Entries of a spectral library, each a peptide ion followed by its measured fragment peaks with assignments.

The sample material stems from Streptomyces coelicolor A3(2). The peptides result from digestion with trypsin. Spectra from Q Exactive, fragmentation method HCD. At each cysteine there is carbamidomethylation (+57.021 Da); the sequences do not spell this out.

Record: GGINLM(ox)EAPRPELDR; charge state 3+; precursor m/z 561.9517
102.055 16 immonium E
110.071 8
112.087 8 immonium R-NH3
115.086 15
129.101 55
143.116 19
155.117 14
158.091 18 y1-NH3+
159.076 17
169.096 8 int(AP)
175.118 100 y1+
183.111 19
187.070 18
200.138 29 a3+
201.121 28
226.153 8
227.100 12 int(PE)
228.132 22 b3+
251.147 8
286.153 8
316.111 8
403.228 14 y3+
432.238 19
441.738 8 y7++
446.270 15
477.260 40 y8++
541.778 18 y9++
583.295 27 y10-CH4SO++
615.295 21 y10++
629.318 27 y5+
639.837 26 y11-CH4SO++
671.836 8 y11++
688.348 19
695.449 14
696.861 51 y12-CH4SO++
723.443 24
728.858 15 y12++
734.343 15
766.416 8
865.446 15 y7-NH3+
Reliability: confident

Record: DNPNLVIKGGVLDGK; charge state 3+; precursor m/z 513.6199
124.039 9
129.101 100 y1-H2O+
130.085 17 y1-NH3+
141.101 9
143.044 24
147.112 13 y1+
167.044 15
167.080 21
184.106 15
185.054 62
185.163 14
186.122 15 y2-H2O+
195.039 27
195.075 14
200.138 16
202.081 10 a2+
204.133 64 y2+
212.068 11
212.101 87
213.049 18 b2-NH3+
214.117 13 int(GGV)
228.132 11
230.075 14 b2+
292.090 8
310.100 8 b3-NH3+
319.158 22 y3+
325.184 52 int(PNL)
327.200 15 int(NLV)
342.211 7 int(KGGV)
379.231 11
396.260 7
424.253 14 int(PNLV)
432.241 15 y4+
455.294 10
570.319 10 y6-H2O+
645.351 45 y7+
655.391 8 y13++
773.445 20 y8+
886.527 18 y9+
985.595 9 y10+
Reliability: confident